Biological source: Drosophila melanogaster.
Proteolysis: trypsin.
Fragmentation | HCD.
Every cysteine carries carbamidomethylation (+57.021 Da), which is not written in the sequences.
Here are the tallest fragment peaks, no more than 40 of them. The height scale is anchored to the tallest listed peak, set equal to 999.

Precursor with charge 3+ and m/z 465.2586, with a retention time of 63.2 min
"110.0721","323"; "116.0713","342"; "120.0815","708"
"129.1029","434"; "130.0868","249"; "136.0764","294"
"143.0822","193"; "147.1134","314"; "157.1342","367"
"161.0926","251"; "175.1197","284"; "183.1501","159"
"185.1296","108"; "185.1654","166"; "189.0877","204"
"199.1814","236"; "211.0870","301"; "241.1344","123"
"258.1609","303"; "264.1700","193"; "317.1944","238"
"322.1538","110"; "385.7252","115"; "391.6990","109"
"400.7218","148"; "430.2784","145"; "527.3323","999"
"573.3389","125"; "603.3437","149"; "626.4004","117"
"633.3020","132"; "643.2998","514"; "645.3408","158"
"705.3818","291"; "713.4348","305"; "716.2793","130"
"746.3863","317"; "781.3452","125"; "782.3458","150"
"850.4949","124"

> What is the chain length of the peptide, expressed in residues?
Number of residues: 13.

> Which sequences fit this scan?
1. STLQNHSVPIAAR | 99%

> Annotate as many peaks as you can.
{"175.1197": "y_1", "317.1944": "y_3", "430.2784": "y_4", "527.3323": "y_5", "264.1700": "y_5^2+", "626.4004": "y_6", "713.4348": "y_7", "850.4949": "y_8", "603.3437": "y_11^2+", "189.0877": "b_2", "161.0926": "a_2", "110.0721": "imm. H"}

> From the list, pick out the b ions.
b2.

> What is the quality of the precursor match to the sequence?
Against the calculated m/z of 465.2564, the error is +4.7 ppm.